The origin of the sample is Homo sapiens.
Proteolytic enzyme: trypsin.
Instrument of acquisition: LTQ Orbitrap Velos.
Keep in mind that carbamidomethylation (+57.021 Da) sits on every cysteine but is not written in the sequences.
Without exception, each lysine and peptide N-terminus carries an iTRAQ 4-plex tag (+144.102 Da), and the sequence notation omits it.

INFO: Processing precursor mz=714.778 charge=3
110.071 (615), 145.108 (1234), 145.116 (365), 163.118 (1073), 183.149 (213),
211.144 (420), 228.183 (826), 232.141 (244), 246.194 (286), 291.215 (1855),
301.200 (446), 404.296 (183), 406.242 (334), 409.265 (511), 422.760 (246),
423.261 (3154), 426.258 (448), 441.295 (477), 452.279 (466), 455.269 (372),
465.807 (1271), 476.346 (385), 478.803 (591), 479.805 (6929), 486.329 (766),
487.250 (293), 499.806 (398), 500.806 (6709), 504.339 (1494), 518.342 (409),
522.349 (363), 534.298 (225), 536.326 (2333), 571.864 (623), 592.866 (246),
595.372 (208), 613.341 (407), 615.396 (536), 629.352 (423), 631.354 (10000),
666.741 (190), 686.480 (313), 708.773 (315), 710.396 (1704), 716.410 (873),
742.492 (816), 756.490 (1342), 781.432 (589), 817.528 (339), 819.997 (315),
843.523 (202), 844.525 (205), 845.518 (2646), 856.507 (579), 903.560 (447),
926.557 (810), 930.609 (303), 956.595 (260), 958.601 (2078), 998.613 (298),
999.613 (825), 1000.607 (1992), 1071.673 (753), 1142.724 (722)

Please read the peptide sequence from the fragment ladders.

Precursor at m/z 714.778 and 3+, hence neutral mass 2141.312 Da.

y series, read from the C-terminus, beginning at water plus a proton (19.018):
y1 291.215: +272.197 = K(+144.10)
y2 406.242: +115.027 = D
y3 534.298: +128.056 = Q
y4 631.354: +97.056 = P
y5 903.560: +272.206 = K(+144.10)
y6 1000.607: +97.047 = P
The gap from the last y ion to the whole peptide (MH+) is 1141.71, which corresponds to a gap, left open

b ladder as read from the N-terminus, with a proton (1.007) as the base:
b1 232.141: +231.134 = S with the terminal +144.10
b2 504.339: +272.198 = K(+144.10)
b(n) 845.518: +341.179 = a gap, left open
b(n) 958.601: +113.083 = L/I
b(n) 1142.724: +184.123 = perhaps A + L/I (order unknown)

These singly charged ions give only part of the sequence: SK<341.179>L<184.123>PKPQDK. I and L are not distinguished.

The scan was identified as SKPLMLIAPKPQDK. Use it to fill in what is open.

The gap of 341.179 is PLM, calculated 341.177.
The gap of 184.123 is IA, calculated 184.121.
Its calculated mass is 2141.309 Da, and the precursor gives 2141.312.

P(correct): 0.99
Annotation:
PL-CO internal 183.15
PL internal 211.14
b1 232.14
y1 291.22
b3²⁺ 301.20
y2 406.24
b5²⁺ 423.26
APK internal 441.30
y5²⁺ 452.28
PLML internal 455.27
a2 476.35
b6²⁺ 479.81
b2-H2O 486.33
y6²⁺ 500.81
b2 504.34
y3 534.30
y7²⁺ 536.33
b8²⁺ 571.86
y8²⁺ 592.87
PKPQ internal 595.37
y4-H2O 613.34
y4 631.35
precursor-H2O³⁺ 708.77
PKPQD internal 710.40
b10²⁺ 756.49
a5 817.53
y12²⁺ 820.00
b5 845.52
y5 903.56
b13²⁺ 926.56
a6 930.61
b6 958.60
y6 1000.61
b8 1142.72